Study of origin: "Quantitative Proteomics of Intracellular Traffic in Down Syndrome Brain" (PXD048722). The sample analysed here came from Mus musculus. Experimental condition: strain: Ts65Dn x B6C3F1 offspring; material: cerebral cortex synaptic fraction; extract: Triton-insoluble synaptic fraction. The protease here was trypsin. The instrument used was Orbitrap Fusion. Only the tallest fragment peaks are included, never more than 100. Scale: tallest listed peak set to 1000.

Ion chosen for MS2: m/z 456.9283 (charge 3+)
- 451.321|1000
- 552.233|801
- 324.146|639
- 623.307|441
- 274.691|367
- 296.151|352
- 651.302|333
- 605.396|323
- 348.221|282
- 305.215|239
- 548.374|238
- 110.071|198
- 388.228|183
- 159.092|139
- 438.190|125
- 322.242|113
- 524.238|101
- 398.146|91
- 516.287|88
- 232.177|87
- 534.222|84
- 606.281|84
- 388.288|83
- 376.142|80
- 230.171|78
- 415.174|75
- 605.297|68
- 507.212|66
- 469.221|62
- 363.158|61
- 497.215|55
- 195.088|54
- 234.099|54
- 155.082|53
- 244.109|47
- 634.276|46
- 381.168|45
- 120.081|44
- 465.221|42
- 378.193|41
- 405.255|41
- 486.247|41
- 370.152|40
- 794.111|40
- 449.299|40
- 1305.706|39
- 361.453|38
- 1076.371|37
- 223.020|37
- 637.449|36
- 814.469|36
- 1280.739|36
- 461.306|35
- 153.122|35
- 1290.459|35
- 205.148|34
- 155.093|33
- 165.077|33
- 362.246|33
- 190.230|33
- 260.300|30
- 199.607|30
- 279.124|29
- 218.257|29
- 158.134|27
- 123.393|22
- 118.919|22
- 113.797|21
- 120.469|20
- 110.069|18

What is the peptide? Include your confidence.
HWGGNVLGPK[TMTpro] - near certain

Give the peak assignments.
110.07: immonium H | 155.08: int GP | 159.09: immonium W | 244.11: int WG | 274.69: y2(2+) | 296.15: a2 | 305.22: tag ion | 324.15: b2 | 363.16: b3-H2O | 381.17: b3 | 415.17: int WGGN | 438.19: b4 | 451.32: y1 | 524.24: a5 | 534.22: b5-H2O | 548.37: y2 | 552.23: b5 | 605.40: y3 | 623.31: a6 | 634.28: b6-NH3 | 651.30: b6

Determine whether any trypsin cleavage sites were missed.
None were missed.

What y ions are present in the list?
y1, y2 and y3.

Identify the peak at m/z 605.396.
The peak at m/z 605.396 belongs to y3, i.e. the last 3 residues (GPK), charge 1+.

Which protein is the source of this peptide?
Large ribosomal subunit protein eL8 (Rpl7a, P12970), residues 236 to 245; it is shared, with other genes numbering 1.